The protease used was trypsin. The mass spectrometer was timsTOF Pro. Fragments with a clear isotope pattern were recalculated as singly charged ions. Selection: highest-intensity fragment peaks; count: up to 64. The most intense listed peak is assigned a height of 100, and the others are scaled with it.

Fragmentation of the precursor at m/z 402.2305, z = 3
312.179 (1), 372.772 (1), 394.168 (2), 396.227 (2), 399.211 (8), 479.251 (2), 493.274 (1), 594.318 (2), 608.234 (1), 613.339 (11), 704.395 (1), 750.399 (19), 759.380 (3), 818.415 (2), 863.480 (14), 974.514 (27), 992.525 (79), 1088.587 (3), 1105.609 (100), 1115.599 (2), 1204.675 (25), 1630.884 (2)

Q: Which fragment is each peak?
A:
312.179,y2 +HR
399.211,y3 +S
613.339,y4 +K[hydroxyisobutyryl]
750.399,y5 +H
863.480,y6 +L
992.525,y7 +E
1105.609,y8 +I
974.514,y7-H2O
1088.587,y8-NH3
396.227,precursor-H2O 3+
1204.675,precursor
493.274,internal IELH

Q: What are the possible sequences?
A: VIELHK[hydroxyisobutyryl]SHR (fairly high)

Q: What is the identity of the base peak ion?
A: That peak, m/z 1105.609, is y8: the last 8 residues (IELHKSHR), charge 1+.

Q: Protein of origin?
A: Band 4.1-like protein 3 (Epb41l3, Q9WV92), residues 275 to 283 (shared; other genes: 1).

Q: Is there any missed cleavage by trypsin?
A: There are none.